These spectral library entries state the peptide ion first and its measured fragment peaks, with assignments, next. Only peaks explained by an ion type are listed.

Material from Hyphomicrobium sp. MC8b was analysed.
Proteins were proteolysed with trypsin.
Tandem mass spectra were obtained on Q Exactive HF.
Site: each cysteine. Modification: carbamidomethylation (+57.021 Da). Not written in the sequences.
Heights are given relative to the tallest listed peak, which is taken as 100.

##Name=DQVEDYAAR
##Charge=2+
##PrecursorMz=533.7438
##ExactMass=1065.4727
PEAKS
[84.045]=17 imm E-H2O
[88.040]=41 a1
[112.087]=8 imm R-NH3
[136.076]=9 imm Y
[158.092]=17 y1-NH3
[175.119]=56 y1
[216.097]=5 a2
[226.082]=17 b2-H2O
[227.067]=33 b2-NH3
[229.129]=6 y2-NH3
[244.093]=100 b2
[317.194]=9 y3
[344.145]=6 internal VED
[350.132]=8 internal DYA
[480.256]=77 y4
[595.279]=24 y5
[706.306]=6 y6-H2O
[724.330]=46 y6
[823.395]=55 y7
END
Probability correct: 0.99

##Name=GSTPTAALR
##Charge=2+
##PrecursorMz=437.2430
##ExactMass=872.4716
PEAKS
[70.066]=100 imm P
[74.061]=75 imm T
[86.097]=18 imm L/I
[112.087]=4 imm R-NH3
[127.050]=4 b2-H2O
[158.092]=4 y1-NH3
[171.112]=16 internal TP-CO
[175.119]=41 y1
[181.096]=12 internal TP-H2O
[199.107]=13 internal TP
[228.098]=17 b3-H2O
[271.179]=6 y2-NH3
[288.202]=12 y2
[314.691]=31 y6^2+
[341.181]=11 internal PTAA
[356.211]=10 y7-H2O^2+
[359.239]=31 y3
[430.278]=57 y4
[531.324]=68 y5
[610.370]=4 y6-H2O
[628.377]=72 y6
END
Probability correct: 0.99

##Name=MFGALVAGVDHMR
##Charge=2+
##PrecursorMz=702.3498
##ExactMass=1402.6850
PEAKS
[104.053]=29 imm M
[110.071]=28 imm H
[120.081]=44 imm F
[175.119]=45 y1
[205.097]=19 internal FG
[242.149]=29 internal GAL
[251.121]=68 a2
[276.134]=35 internal FGA
[279.117]=31 b2
[336.137]=70 b3
[379.179]=13 a4
[389.217]=13 internal FGAL
[407.172]=23 b4
[426.193]=12 y3-NH3
[443.217]=93 y3
[714.334]=45 y6
[785.372]=100 y7
[884.439]=77 y8
[997.521]=46 y9
[1125.578]=44 y11
END
Probability correct: 0.99